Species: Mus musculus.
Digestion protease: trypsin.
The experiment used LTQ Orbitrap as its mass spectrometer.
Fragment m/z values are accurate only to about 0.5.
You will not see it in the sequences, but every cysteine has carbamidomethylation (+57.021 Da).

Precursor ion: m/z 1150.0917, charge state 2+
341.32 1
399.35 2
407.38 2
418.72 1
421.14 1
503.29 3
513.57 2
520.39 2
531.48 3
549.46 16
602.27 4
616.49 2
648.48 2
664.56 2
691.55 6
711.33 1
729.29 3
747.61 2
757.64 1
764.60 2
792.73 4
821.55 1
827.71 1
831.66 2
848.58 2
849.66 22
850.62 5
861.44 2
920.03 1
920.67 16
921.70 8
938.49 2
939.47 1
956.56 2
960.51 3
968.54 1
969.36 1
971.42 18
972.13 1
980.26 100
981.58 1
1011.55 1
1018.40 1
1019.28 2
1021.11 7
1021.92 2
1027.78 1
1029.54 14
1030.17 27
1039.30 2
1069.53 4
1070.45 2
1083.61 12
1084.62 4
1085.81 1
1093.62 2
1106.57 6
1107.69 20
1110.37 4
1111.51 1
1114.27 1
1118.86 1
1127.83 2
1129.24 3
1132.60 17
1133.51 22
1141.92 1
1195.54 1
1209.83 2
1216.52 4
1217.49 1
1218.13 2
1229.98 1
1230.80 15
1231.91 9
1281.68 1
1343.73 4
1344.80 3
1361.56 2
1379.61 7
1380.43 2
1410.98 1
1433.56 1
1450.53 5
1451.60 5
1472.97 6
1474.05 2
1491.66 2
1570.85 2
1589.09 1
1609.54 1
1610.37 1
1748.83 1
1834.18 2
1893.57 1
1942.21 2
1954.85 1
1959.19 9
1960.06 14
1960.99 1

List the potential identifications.
IQVPNCDEIFYAGTGNLLLR(+6)
Confidence: 99%

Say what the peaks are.
980.26 -> y17 2+, 849.66 -> y8, 971.42 -> y17-H2O 2+, 920.67 -> y9, 1230.80 -> y11, 1029.54 -> y18 2+, 1083.61 -> y10, 1231.91 -> y11 13C, 1959.19 -> y17, 921.70 -> y9 13C, 1379.61 -> b11, 691.55 -> y6, 1472.97 -> y13, 1451.60 -> b12 13C, 850.62 -> y8 13C, 1450.53 -> b12, 1069.53 -> b9, 1343.73 -> y12, 1084.62 -> y10 13C, 792.73 -> y7, 1216.52 -> b10, 1344.80 -> y12 13C, 1380.43 -> b11 13C, 1361.56 -> b11-H2O, 1070.45 -> b9 13C, 1474.05 -> y13 13C, 1217.49 -> b10 13C

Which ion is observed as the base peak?
For m/z 980.26, the assignment is y17 2+: the last 17 residues (PNCDEIFYAGTGNLLLR), charge 2+.

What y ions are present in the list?
y6, y7, y8, y9, y10, y11, y12, y13, y17 and y18.

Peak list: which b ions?
b9, b10, b11 and b12.